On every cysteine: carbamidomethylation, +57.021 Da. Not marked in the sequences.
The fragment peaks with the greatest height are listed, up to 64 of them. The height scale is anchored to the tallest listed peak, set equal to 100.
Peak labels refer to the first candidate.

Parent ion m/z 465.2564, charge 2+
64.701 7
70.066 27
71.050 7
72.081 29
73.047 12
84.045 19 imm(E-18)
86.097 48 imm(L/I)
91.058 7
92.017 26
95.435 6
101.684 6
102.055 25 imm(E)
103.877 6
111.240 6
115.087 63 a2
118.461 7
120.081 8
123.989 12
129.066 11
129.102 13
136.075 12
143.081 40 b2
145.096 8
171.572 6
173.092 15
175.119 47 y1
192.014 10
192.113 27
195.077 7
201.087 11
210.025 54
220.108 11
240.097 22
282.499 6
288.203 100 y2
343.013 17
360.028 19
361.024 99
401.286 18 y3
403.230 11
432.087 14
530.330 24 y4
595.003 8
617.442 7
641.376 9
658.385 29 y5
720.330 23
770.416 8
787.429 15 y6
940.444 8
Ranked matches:
* AAEQELIR	99%
Molecular formula: C39H68N12O14
Calculated monoisotopic mass: 928.4978 Da
Mass error: +0.5 ppm
Share of listed intensity explained: 42%
Cleavages seen: 6 of 7
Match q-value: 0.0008
Source protein: Plectin (Plec, P30427)
Organism: Rattus norvegicus
Neutral mass: 928.498 Da
Peptide ends: one end was not made by the enzyme
Residues the ladder does not order: none

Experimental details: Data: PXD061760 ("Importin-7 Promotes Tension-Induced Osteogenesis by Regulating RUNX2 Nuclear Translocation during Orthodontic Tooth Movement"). The sample was taken from Rattus norvegicus. Conditions of this sample: material: bone marrow mesenchymal stem cells (lysate); pull-down: IgG control; extract: immunoprecipitate. Digestion protease: trypsin. The experiment used Q Exactive as its mass spectrometer. Fragment m/z values are singly charged equivalents where a charge could be assigned, and as recorded otherwise.